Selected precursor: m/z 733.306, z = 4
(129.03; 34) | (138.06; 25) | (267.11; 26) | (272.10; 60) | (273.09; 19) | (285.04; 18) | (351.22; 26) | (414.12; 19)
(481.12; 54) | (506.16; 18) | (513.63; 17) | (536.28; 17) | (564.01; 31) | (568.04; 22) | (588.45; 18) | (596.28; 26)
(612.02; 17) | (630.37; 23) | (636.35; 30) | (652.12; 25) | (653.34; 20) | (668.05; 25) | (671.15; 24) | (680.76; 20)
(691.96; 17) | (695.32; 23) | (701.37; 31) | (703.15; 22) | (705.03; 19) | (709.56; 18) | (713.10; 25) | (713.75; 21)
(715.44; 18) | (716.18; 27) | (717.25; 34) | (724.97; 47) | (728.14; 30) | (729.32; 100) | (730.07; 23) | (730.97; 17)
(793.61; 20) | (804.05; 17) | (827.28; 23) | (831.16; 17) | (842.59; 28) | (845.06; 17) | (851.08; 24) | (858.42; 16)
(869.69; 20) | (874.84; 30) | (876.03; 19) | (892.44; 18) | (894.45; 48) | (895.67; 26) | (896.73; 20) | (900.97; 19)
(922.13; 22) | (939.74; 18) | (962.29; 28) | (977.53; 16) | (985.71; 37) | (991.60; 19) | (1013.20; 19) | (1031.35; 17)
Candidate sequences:
1. HEM[+15.9949]SSQNSNLSNNHDEEPYHYEPR (0.99)
Mods: oxidation on M3 | Elemental formula: C120H172N38O47S | Share of listed intensity explained: 21% | Bond coverage: 9 of 23 | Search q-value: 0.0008 | Protein: Protein encore (enc, Q8MSX1) | Species: Drosophila melanogaster
Assigned peaks: b2 = 267.11; y2 = 272.10; y5^2+ = 351.22; b3 = 414.12; y7^2+ = 481.12; y4 = 564.01; y5 = 701.37; b6 = 716.18; y12^2+ = 793.61; b17^2+ = 985.71; b9 = 1031.35

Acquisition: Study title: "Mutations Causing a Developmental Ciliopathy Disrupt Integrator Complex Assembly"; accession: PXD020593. Species listed for the study: Drosophila melanogaster and Homo sapiens. Conditions of this sample: strain: S2. Digestion was done with trypsin. MS used: Orbitrap Fusion. Low-resolution MS/MS; allow 0.5 m/z on fragment masses.